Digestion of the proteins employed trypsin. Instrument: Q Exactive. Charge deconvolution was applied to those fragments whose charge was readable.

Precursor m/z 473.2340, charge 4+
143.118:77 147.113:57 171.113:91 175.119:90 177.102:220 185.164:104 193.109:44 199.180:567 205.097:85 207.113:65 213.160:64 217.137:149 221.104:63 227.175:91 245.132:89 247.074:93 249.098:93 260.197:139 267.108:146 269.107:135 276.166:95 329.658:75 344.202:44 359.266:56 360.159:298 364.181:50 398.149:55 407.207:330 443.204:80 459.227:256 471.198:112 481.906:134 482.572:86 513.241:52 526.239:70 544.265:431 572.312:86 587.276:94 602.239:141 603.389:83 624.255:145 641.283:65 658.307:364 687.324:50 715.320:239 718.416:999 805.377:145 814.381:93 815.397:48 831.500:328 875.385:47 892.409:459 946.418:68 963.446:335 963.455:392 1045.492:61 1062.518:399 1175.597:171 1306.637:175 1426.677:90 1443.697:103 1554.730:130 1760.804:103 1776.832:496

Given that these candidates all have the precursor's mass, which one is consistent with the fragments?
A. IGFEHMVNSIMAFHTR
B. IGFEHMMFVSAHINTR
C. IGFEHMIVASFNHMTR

The answer is IGFEHMIVASFNHMTR, option C. How many b and y ions match? 11 for A, 9 for B and 17 for C.

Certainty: very high
Explained peaks:
a2 143.118
b2 171.113
y1 175.119
int. GF-CO 177.102
int. IV-CO 185.164
int. GF 205.097
int. IV 213.160
int. MI-CO 217.137
int. MI 245.132
int. EH-H2O 249.098
int. EH 267.108
int. HM 269.107
y2 276.166
y5++ 329.658
int. MIV 344.202
int. EHM 398.149
y3 407.207
int. GFEH 471.198
y12+++ 481.906
y4 544.265
y5-NH3 641.283
y5 658.307
a6 687.324
b6 715.320
y6 805.377
y7-NH3 875.385
y7 892.409
y8-NH3 946.418
y8 963.446
y9-NH3 1045.492
y9 1062.518
y10 1175.597
y11 1306.637
y12-NH3 1426.677
y12 1443.697
y13-H2O 1554.730
y15 1776.832